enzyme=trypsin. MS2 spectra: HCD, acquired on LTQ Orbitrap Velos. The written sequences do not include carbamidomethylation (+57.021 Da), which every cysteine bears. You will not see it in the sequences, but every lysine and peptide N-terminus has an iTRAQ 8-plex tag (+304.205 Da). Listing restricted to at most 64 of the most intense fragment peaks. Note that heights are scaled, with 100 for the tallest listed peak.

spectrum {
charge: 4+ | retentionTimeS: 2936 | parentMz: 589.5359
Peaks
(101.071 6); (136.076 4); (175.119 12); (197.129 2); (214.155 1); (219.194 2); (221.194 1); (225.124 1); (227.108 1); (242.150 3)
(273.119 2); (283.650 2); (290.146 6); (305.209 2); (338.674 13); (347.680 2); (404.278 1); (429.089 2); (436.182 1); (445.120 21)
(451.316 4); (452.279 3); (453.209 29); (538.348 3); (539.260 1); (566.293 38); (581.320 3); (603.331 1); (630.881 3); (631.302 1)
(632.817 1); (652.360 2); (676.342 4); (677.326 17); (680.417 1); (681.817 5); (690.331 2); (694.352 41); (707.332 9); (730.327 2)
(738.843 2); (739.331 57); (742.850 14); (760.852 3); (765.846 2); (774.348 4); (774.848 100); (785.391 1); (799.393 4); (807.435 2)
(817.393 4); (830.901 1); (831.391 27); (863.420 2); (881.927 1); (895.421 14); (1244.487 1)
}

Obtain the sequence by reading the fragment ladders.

The precursor m/z of 589.5359 at charge 4+ translates to a neutral mass of 2354.114 Da.

y series, read from the C-terminus, beginning at water plus a proton (19.018):
y1 175.119: +156.101 = R
y2 290.146: +115.027 = D
y3 453.209: +163.063 = Y
y4 566.293: +113.084 = L/I
y5 694.352: +128.059 = Q
y6 807.435: +113.083 = L/I
Gap between the last y ion and the whole peptide (MH+): 1547.69 = an unresolved gap

b ladder (N-terminus first), start = proton (1.007):
b1 452.279: +451.272 = F with the terminal +304.21
b2 581.320: +129.041 = E
b3 652.360: +71.040 = A
b4 799.393: +147.033 = M(+15.99)

b 799.393 plus y 807.435 differs from the neutral mass plus two protons by 749.30 = an unresolved gap

The steps fix FEAM(+15.99){749.30}LQLYDR, where a mass stands for residues that they leave open. L stands for leucine or isoleucine, which have the same mass.

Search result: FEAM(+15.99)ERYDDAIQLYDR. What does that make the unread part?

749.30 = ERYDDA (calculated 749.298)
Peptide mass: 2354.116 Da (calculated).

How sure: 0.99
Explained peaks: y1 = 175.12; y2 = 290.15; y3 = 453.21; y3++ = 227.11; y4 = 566.29; y4++ = 283.65; y5 = 694.35; y5++ = 347.68; y6 = 807.44; b1 = 452.28; b2 = 581.32; b3 = 652.36; b4 = 799.39; b8++ = 681.82; b9++ = 739.33; b10++ = 774.85; b11++ = 831.39; b12++ = 895.42; y2-NH3 = 273.12; y3-NH3 = 436.18; y5-H2O = 676.34; y5-NH3 = 677.33; y5-H2O++ = 338.67; b9-H2O++ = 730.33; b10-H2O++ = 765.85; internal-IQ-CO = 214.16; internal-IQ = 242.15; imm Q = 101.07; imm Y = 136.08; tag ion = 305.21